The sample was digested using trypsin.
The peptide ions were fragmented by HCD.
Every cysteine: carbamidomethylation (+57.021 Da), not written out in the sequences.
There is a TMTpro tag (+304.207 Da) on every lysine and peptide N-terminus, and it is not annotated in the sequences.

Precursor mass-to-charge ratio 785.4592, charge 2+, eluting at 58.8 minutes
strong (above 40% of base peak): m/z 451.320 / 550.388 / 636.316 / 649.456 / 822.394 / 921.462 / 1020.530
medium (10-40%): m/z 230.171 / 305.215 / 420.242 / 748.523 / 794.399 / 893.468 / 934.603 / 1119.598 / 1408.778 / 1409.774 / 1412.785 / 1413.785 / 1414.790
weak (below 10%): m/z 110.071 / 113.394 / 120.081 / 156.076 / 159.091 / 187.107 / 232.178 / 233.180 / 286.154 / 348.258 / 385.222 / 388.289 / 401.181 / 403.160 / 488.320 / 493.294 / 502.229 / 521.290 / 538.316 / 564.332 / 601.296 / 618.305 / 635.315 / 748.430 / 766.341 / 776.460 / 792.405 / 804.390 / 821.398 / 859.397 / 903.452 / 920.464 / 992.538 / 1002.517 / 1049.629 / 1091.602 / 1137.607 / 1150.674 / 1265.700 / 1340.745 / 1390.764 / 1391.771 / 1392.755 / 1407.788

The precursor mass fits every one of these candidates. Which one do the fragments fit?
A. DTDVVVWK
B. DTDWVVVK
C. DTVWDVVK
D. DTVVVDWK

The answer is B, DTDWVVVK.

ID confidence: 0.99
Fragment ions:
- b3, 636.316
- b5, 921.462
- b4, 822.394
- b6, 1020.530
- y1, 451.320
- y3, 649.456
- y2, 550.388
- b1, 420.242
- b7, 1119.598
- y5, 934.603
- a4, 794.399
- y4, 748.523
- a5, 893.468
- tag ion, 305.215
- imm W, 159.091
- y7, 1150.674
- b2, 521.290
- a6, 992.538
- internal-TDWV, 502.229
- internal-TDW, 403.160
- y6, 1049.629
- internal-WV, 286.154
- internal-DWV, 401.181
- internal-WVV, 385.222
- b6-H2O, 1002.517
- b4-H2O, 804.390
- b3-H2O, 618.305
- a7, 1091.602
- b5-H2O, 903.452
- a2, 493.294
- parent-H2O^2, 776.460